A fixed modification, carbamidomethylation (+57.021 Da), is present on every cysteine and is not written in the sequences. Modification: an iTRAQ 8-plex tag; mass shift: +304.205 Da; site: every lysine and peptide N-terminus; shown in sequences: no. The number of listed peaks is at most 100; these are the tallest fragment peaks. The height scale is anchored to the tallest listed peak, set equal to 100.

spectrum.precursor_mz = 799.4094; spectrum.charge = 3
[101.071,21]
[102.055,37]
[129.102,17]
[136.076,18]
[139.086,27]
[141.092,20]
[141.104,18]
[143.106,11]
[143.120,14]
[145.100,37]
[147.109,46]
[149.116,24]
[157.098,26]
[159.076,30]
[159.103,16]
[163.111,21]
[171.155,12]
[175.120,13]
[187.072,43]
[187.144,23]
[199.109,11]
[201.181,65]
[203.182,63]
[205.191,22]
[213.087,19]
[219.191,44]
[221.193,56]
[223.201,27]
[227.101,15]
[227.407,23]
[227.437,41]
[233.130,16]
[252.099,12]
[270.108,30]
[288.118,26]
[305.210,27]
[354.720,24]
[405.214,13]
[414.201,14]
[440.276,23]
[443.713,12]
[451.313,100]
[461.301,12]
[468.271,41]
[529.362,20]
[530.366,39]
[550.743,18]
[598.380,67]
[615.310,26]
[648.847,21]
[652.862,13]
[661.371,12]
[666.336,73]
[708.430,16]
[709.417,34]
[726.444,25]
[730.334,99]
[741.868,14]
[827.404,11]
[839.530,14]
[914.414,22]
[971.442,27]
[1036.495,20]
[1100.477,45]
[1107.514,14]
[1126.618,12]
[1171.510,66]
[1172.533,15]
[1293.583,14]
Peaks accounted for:
* 451.313 = y1
* 598.380 = y2
* 726.444 = y3
* 839.530 = y4
* 1126.618 = y7
* 468.271 = b1
* 615.310 = b2
* 730.334 = b3
* 827.404 = b4
* 914.414 = b5
* 971.442 = b6
* 1100.477 = b7
* 1171.510 = b8
* 708.430 = y3-H2O
* 709.417 = y3-NH3
* 666.336 = b3-CH4SO
* 1107.514 = b8-CH4SO
* 440.276 = a1
* 270.108 = internal GET-H2O
* 288.118 = internal GET
* 101.071 = imm Q
* 102.055 = imm E
* 136.076 = imm Y
* 305.210 = whole tag
What it could be:
1. YM(+15.99)DPSGEAVGETLQFK [99%]
Modified residues: oxidation on M2 | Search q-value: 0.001 | Taxon: Capra hircus | Neutral mass: 2395.206 Da | Residues whose order the peaks leave open: G10-T12

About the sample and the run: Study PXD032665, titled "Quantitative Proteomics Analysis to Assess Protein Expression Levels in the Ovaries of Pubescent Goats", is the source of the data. Origin (species): Capra hircus. Conditions of this sample: strain: Anhui white goat; material: ovary; itraq mix: prepubertal and pubertal ovaries. Digestion protease: trypsin. Instrument of acquisition: Q Exactive HF.